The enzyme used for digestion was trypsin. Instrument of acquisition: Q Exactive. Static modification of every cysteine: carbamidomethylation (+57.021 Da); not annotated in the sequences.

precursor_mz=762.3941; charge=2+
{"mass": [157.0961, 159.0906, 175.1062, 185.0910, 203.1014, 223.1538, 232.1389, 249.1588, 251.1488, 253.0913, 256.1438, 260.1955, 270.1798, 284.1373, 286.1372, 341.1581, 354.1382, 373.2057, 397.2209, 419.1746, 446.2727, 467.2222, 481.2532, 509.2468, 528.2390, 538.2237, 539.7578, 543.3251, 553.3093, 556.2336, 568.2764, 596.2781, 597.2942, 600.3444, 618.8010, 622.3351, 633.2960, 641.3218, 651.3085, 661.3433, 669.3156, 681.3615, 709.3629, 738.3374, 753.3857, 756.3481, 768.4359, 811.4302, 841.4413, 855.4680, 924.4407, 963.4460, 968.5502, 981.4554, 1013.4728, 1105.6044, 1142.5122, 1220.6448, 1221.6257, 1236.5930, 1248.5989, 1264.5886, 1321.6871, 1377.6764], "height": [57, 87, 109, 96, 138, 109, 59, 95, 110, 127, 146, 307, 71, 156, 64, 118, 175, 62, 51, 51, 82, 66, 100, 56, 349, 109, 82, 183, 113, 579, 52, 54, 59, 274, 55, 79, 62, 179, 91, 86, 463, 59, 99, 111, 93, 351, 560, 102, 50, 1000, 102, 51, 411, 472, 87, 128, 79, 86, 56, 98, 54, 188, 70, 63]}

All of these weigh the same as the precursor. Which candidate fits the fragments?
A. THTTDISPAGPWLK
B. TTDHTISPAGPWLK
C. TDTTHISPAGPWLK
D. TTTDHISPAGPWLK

D, sequence TTTDHISPAGPWLK.

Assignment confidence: confident
Fragment matches:
  260.20 y2
  446.27 y3
  543.33 y4
  600.34 y5
  768.44 y7
  855.47 y8
  968.55 y9
  1105.60 y10
  553.31 y10^2
  1220.64 y11
  1321.69 y12
  661.34 y12^2
  203.10 b2
  419.17 b4
  556.23 b5
  669.32 b6
  756.35 b7
  924.44 b9
  981.46 b10
  539.76 b11^2
  1264.59 b12
  1377.68 b13
  185.09 b2-H2O
  286.14 b3-H2O
  538.22 b5-H2O
  651.31 b6-H2O
  738.34 b7-H2O
  963.45 b10-H2O
  175.11 a2
  528.24 a5
  641.32 a6
  1236.59 a12
  753.39 precursor-H2O^2
  223.15 HI-CO internal
  251.15 HI internal
  253.09 DH internal
  256.14 PW-CO internal
  284.14 PW internal
  341.16 GPW internal
  354.14 TDH internal
  397.22 PWL internal
  467.22 TDHI internal
  509.25 PAGPW internal
  622.34 PAGPWL internal
  159.09 W immonium